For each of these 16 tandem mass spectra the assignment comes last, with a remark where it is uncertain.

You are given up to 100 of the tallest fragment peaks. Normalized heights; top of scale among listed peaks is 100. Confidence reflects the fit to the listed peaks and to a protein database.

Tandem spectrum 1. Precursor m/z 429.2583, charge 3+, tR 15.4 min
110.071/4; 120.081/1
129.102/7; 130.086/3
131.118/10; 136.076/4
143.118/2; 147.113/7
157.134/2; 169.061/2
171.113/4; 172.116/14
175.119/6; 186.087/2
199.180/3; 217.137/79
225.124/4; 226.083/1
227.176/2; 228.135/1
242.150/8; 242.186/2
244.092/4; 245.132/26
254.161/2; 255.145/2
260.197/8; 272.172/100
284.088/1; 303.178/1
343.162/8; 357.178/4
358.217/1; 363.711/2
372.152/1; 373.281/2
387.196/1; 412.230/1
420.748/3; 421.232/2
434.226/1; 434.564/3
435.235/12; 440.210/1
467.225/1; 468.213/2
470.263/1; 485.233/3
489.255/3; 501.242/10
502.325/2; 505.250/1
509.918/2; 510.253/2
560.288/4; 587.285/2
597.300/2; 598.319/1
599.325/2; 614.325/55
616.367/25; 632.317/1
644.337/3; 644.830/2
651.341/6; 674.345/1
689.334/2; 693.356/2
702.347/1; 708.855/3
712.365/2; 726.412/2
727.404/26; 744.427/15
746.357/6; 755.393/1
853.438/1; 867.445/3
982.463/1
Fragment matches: no assignments
Candidate sequences: unknown

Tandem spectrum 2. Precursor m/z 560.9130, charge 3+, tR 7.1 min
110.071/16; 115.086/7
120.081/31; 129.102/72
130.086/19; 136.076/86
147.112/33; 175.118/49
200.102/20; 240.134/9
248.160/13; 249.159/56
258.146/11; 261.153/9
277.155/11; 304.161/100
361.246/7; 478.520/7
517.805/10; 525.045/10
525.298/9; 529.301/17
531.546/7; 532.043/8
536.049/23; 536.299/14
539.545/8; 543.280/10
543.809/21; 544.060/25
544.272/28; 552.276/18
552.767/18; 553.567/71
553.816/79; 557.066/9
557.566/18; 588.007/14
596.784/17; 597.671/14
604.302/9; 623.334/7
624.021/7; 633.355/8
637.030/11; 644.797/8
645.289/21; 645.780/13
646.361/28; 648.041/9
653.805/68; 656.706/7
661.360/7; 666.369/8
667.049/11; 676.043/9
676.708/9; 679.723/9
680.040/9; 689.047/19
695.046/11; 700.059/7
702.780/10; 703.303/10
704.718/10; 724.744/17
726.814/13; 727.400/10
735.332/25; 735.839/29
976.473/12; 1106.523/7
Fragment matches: no assignments
Candidate sequences: no peptide assigned

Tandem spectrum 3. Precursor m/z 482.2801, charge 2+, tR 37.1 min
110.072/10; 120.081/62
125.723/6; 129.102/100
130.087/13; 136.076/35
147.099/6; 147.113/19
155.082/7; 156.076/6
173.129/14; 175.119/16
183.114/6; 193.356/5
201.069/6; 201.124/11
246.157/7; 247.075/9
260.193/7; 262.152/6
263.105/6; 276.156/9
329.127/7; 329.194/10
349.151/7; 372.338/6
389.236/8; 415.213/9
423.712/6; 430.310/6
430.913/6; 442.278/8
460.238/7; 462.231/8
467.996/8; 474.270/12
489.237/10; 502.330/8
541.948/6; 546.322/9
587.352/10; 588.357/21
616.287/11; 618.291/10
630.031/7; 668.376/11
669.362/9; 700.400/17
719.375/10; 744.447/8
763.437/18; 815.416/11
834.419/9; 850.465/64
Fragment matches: y1 (147.113); y2 (276.156); y3 (389.236); y4 (502.330); y6 (763.437); y7 (850.465); b2 (201.124); b4 (462.231); y1-H2O (129.102); y1-NH3 (130.087); b2-H2O (183.114); a2 (173.129); internal-SNF (349.151); F immonium (120.081)
Candidate sequences:
1) ISNFLLEK, strong
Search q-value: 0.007

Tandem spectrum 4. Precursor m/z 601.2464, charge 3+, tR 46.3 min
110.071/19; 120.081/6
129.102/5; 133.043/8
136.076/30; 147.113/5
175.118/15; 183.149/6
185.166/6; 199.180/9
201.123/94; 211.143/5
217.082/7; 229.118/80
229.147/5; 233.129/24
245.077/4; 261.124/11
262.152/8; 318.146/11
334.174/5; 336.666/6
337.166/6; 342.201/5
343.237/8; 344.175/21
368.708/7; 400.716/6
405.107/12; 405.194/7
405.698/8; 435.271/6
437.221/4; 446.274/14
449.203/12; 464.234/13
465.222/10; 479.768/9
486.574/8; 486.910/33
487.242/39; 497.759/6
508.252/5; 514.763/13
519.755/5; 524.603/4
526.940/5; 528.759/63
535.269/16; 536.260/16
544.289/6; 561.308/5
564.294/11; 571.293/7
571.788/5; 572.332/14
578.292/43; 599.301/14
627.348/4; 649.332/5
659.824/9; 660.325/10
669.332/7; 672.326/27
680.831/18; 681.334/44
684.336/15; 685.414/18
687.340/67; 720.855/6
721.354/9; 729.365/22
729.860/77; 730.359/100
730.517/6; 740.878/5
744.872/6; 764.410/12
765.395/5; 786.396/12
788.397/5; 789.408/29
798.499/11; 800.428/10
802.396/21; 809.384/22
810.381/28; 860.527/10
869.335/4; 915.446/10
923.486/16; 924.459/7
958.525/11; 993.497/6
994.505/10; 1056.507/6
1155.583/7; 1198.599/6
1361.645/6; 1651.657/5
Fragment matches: no assignments
Candidate sequences: unidentified

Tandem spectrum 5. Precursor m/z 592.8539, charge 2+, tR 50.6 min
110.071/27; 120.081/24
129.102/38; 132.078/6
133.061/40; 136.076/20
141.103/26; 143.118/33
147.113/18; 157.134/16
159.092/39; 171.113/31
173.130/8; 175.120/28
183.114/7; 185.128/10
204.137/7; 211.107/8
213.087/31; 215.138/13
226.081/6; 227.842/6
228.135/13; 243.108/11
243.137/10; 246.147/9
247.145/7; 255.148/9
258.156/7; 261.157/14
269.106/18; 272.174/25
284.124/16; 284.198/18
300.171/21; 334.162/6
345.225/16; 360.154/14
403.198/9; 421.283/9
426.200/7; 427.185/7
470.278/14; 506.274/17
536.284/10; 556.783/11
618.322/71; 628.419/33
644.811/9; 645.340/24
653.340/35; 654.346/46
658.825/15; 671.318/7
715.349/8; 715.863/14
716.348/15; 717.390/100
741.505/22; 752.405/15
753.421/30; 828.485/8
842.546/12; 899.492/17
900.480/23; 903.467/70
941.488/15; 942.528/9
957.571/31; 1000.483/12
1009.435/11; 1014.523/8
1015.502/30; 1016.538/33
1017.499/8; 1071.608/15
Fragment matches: y1 (175.120); y5 (628.419); y6 (741.505); y7 (842.546); y8 (957.571); y9 (1071.608); b2 (228.135); y8-H2O++ (470.278); b2-NH3 (211.107); b4-H2O (426.200); b4-NH3 (427.185)
Candidate sequences:
1) LNDTIQLLVR, strong
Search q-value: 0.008

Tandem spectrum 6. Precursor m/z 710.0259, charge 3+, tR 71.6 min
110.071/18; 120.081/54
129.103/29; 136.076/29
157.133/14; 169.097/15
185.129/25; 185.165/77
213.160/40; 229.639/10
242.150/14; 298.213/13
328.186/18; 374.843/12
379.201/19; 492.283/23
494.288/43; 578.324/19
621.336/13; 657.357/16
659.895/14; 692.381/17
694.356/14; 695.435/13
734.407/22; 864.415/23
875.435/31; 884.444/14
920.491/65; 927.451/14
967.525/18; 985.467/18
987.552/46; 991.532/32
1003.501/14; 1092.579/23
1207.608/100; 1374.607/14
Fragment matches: y4 (494.288); y5 (657.357); y7 (875.435); y8 (1003.501); b2 (185.129); b3 (298.213); b9 (967.525); y1-H2O (129.103); y8-H2O (985.467); a2 (157.133); F immonium (120.081); Y immonium (136.076)
Candidate sequences:
1) AILQLDSPESAQSMYSFLK, strong
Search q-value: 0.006

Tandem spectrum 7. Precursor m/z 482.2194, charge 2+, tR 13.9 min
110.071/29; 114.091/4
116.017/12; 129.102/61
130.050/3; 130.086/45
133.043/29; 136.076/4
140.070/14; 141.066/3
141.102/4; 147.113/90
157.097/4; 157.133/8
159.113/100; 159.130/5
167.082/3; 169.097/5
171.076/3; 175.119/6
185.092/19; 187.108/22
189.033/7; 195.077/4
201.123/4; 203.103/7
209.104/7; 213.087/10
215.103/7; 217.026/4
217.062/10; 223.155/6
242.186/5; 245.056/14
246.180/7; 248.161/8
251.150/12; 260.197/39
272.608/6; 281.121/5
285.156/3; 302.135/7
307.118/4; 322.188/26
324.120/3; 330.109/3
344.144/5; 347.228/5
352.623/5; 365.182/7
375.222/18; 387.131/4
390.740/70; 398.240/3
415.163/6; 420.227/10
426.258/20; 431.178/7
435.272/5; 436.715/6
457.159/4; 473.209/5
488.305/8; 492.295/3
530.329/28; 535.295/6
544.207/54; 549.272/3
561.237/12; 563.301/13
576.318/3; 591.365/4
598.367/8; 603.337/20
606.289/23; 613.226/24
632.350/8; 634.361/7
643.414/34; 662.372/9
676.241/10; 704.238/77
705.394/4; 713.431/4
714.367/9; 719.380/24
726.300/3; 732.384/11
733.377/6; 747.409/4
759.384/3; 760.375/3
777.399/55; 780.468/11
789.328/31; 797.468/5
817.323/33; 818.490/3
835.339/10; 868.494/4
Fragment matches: no assignments
Candidate sequences: unknown

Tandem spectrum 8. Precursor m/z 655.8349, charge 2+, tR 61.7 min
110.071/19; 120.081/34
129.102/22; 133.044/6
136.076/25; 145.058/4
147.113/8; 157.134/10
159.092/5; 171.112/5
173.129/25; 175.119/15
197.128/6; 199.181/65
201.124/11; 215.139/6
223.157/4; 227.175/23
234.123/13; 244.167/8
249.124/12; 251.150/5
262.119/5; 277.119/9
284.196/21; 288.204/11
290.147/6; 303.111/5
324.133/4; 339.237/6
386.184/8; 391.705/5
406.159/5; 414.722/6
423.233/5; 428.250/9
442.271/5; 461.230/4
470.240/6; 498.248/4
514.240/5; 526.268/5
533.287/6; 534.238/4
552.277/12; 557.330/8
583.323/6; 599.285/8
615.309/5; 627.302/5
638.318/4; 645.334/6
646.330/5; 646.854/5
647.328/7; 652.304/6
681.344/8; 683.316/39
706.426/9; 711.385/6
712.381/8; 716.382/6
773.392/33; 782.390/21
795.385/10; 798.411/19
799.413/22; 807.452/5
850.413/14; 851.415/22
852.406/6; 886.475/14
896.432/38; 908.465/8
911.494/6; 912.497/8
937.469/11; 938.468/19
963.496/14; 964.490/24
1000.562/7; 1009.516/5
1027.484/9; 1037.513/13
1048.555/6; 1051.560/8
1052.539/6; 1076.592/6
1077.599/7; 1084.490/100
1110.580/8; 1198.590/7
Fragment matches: no assignments
Candidate sequences: unknown

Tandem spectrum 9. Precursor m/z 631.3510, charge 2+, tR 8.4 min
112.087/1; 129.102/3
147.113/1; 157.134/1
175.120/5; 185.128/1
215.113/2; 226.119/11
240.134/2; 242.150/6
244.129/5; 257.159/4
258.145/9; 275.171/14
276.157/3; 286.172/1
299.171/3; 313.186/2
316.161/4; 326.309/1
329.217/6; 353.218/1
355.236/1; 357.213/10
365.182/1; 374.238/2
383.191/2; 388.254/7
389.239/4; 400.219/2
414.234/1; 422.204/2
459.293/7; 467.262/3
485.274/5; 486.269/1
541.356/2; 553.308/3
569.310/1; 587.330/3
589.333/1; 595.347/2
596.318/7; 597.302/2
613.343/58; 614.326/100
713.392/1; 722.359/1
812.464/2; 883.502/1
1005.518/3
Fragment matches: no assignments
Candidate sequences: none found

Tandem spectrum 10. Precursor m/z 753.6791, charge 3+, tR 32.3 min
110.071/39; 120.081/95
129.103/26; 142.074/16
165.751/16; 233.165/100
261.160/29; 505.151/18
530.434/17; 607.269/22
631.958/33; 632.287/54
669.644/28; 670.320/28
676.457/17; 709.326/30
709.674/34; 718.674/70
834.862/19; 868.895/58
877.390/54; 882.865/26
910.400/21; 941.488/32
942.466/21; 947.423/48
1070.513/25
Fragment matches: no assignments
Candidate sequences: none found

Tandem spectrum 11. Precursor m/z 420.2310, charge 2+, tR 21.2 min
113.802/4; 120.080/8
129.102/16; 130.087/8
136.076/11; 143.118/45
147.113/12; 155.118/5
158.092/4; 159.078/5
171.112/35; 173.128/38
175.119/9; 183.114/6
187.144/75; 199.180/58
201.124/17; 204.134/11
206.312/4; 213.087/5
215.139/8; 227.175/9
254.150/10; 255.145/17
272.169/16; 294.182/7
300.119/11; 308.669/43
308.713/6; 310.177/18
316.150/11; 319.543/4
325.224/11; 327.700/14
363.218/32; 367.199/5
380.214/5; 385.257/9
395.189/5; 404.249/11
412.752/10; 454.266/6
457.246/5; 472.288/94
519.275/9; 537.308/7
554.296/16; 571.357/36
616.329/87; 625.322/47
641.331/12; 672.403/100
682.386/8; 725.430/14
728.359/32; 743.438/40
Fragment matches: no assignments
Candidate sequences: unidentified

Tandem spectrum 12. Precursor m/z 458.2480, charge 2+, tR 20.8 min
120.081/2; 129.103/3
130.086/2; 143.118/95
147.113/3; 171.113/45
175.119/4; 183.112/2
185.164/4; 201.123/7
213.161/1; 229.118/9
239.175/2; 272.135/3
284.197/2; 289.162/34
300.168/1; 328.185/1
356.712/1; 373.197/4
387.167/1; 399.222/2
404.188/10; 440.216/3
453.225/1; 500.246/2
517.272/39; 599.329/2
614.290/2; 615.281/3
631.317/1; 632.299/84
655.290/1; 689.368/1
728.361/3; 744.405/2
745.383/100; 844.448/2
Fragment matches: no assignments
Candidate sequences: unidentified

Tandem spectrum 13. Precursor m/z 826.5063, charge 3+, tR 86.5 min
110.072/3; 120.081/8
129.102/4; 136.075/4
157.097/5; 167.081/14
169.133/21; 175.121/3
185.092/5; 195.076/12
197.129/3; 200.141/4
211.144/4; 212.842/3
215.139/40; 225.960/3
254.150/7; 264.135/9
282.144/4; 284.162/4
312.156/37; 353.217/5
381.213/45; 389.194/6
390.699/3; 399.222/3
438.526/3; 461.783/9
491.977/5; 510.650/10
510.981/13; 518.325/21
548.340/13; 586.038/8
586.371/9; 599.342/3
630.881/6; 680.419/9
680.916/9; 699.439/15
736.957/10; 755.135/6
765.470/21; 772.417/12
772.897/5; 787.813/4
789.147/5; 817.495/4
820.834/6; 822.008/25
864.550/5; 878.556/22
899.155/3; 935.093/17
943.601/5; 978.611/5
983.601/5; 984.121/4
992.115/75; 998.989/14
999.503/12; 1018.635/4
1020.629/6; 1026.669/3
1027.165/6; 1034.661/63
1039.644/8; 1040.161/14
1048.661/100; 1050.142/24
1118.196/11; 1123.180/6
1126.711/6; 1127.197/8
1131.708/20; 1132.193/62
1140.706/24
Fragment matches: no assignments
Candidate sequences: no confident match

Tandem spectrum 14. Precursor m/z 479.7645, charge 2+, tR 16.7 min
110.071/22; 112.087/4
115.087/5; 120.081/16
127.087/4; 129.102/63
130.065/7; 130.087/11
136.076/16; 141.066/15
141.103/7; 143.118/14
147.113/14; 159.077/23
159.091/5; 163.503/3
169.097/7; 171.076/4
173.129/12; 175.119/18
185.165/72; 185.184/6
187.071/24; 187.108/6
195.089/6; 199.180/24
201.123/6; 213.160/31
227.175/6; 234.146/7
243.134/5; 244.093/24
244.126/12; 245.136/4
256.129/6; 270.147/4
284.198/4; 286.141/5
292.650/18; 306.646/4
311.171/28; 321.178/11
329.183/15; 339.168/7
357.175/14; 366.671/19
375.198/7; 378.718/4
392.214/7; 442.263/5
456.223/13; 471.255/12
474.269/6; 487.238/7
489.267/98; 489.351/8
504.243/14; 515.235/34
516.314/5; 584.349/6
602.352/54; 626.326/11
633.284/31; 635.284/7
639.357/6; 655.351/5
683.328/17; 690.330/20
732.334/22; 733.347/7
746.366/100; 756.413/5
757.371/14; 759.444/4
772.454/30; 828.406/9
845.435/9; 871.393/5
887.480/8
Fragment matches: y1 (175.119); y3 (375.198); y4 (504.243); y5 (633.284); y6 (746.366); y7 (845.435); b2 (213.160); y7-NH3 (828.406); a2 (185.165); p-NH3++ (471.255); R-NH3 immonium (112.087)
Candidate sequences:
1) LVIEEAER, strong
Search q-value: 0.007

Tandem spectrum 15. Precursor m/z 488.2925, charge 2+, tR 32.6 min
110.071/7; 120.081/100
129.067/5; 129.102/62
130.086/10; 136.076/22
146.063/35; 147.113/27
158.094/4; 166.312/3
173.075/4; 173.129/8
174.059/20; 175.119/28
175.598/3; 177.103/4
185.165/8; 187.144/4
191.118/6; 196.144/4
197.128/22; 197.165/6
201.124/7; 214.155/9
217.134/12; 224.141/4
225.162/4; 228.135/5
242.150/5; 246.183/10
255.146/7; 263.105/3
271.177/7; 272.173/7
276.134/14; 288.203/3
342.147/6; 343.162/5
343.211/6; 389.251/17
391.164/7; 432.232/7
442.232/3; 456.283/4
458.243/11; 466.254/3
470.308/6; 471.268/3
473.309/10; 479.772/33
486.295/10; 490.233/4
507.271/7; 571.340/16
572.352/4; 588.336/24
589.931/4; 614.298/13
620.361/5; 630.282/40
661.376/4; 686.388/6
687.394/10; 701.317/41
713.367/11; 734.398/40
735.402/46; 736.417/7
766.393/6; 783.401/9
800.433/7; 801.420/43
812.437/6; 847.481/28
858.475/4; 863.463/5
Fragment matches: y1 (175.119); y2 (272.173); y3 (458.243); y4 (571.340); y5 (734.398); y6 (847.481); y1-NH3 (158.094); y2-NH3 (255.146); b2-NH3 (225.162); b5-NH3 (687.394); p-NH3++ (479.772); Y immonium (136.076)
Candidate sequences:
1) KLYLWPR, strong
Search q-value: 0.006

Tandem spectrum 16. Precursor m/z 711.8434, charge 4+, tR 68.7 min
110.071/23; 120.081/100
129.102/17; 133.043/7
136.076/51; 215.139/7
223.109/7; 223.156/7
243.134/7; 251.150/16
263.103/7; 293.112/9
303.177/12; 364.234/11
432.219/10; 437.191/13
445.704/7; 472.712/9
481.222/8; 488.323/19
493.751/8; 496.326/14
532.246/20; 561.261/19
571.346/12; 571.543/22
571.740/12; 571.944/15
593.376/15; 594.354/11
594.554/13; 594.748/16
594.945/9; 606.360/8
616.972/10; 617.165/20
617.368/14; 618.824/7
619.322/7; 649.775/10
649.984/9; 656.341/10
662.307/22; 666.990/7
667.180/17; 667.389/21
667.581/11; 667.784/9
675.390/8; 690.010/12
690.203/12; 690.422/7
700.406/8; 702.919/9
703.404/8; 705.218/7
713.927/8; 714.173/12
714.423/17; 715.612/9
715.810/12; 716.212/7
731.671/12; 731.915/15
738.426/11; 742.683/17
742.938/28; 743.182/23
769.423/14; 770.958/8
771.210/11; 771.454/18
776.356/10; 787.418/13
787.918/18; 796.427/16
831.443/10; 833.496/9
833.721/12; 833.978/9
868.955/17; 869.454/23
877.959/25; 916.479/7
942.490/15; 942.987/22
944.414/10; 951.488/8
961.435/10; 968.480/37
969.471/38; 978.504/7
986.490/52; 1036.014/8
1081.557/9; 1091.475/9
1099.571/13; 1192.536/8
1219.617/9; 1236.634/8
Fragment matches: no assignments
Candidate sequences: no confident match

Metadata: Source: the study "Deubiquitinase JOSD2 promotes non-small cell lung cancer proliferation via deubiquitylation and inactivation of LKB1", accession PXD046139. The sample was sourced from Homo sapiens. Conditions of this sample: material: cell lysate affinity pull-down. For digestion, trypsin was used. Mass spectrometer: Q Exactive Plus. Fragmentation method: HCD.